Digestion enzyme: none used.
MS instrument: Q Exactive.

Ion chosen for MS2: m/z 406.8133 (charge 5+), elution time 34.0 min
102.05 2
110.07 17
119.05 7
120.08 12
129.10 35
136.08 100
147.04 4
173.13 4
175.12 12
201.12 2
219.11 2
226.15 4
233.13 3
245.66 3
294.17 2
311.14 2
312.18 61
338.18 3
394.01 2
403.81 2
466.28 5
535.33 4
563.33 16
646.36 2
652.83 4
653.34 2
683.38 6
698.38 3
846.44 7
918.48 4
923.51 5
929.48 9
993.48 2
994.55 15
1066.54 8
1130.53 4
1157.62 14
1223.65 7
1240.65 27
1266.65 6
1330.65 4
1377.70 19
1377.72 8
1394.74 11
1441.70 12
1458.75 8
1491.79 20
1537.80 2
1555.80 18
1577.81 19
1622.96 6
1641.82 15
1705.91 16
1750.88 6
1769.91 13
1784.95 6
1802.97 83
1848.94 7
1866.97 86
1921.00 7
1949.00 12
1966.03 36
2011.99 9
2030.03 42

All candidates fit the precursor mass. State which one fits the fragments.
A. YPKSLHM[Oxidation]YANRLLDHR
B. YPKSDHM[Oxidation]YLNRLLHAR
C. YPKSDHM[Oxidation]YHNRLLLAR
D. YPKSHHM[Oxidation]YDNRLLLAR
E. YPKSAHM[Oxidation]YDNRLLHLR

YPKSLHM[Oxidation]YANRLLDHR (A). b and y ions matched: 10 for A, 4 for B, 4 for C, 4 for D and 4 for E.

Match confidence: almost certain
Ion assignments:
m/z 110.07: immonium H
m/z 136.08: immonium Y
m/z 173.13: internal-SL-CO
m/z 175.12: y1
m/z 201.12: internal-SL
m/z 226.15: internal-PK
m/z 233.13: a2
m/z 294.17: y2-H2O
m/z 312.18: y2
m/z 338.18: internal-SLH
m/z 394.01: precursor-CH4SO(5+)
m/z 466.28: internal-KSLH
m/z 563.33: internal-PKSLH
m/z 652.83: y10(2+)
m/z 923.51: y7
m/z 994.55: y8
m/z 1157.62: y9
m/z 1240.65: y10-CH4SO
m/z 1441.70: y11
m/z 1577.81: y13-CH4SO
m/z 1641.82: y13
m/z 1705.91: y14-CH4SO
m/z 1769.91: y14
m/z 1802.97: y15-CH4SO
m/z 1866.97: y15
m/z 2030.03: precursor